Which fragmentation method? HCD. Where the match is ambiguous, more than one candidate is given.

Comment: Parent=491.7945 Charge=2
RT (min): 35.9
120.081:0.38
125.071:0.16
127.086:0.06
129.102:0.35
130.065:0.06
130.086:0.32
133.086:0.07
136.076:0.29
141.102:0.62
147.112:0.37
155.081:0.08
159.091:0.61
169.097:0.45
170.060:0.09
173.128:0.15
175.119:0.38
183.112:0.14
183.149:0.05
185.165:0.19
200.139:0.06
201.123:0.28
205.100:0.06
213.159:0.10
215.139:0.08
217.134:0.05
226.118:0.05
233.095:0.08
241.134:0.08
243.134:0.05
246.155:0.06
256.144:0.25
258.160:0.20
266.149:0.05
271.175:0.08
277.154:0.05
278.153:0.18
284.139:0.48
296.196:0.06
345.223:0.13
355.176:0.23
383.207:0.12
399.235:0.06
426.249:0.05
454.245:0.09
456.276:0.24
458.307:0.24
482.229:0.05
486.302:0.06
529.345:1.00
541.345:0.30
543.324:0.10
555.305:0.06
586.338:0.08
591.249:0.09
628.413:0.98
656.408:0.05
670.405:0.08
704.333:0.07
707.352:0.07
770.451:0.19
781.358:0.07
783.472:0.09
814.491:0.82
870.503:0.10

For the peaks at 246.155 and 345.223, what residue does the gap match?
It works out to 99.068, which fits valine (V) (residue mass 99.068).

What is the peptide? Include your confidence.
APWVALVAR
Posterior probability: 99%

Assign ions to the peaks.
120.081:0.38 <unknown>
125.071:0.16 <unknown>
127.086:0.06 <unknown>
129.102:0.35 <unknown>
130.065:0.06 <unknown>
130.086:0.32 <unknown>
133.086:0.07 <unknown>
136.076:0.29 <unknown>
141.102:0.62 <a2>
147.112:0.37 <unknown>
155.081:0.08 <unknown>
159.091:0.61 <Imm-W>
169.097:0.45 <b2>
170.060:0.09 <unknown>
173.128:0.15 <unknown>
175.119:0.38 <y1>
183.112:0.14 <unknown>
183.149:0.05 <unknown>
185.165:0.19 <internal LV-CO>
200.139:0.06 <unknown>
201.123:0.28 <unknown>
205.100:0.06 <unknown>
213.159:0.10 <internal LV>
215.139:0.08 <unknown>
217.134:0.05 <unknown>
226.118:0.05 <unknown>
233.095:0.08 <unknown>
241.134:0.08 <unknown>
243.134:0.05 <unknown>
246.155:0.06 <y2>
256.144:0.25 <internal PW-CO>
258.160:0.20 <unknown>
266.149:0.05 <unknown>
271.175:0.08 <unknown>
277.154:0.05 <unknown>
278.153:0.18 <unknown>
284.139:0.48 <internal PW>
296.196:0.06 <unknown>
345.223:0.13 <y3>
355.176:0.23 <b3>
383.207:0.12 <internal PWV>
399.235:0.06 <y7-NH3^2>
426.249:0.05 <a4>
454.245:0.09 <b4>
456.276:0.24 <y8^2>
458.307:0.24 <y4>
482.229:0.05 <unknown>
486.302:0.06 <unknown>
529.345:1.00 <y5>
541.345:0.30 <unknown>
543.324:0.10 <unknown>
555.305:0.06 <unknown>
586.338:0.08 <unknown>
591.249:0.09 <unknown>
628.413:0.98 <y6>
656.408:0.05 <unknown>
670.405:0.08 <unknown>
704.333:0.07 <unknown>
707.352:0.07 <unknown>
770.451:0.19 <unknown>
781.358:0.07 <unknown>
783.472:0.09 <unknown>
814.491:0.82 <y7>
870.503:0.10 <unknown>

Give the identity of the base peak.
The annotation at m/z 529.345 is y5, which stands for the last 5 residues (ALVAR), charge 1+.

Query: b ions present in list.
b2, b3 and b4.

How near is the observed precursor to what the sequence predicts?
m/z calculated: 491.7953. Resulting error: -1.6 ppm.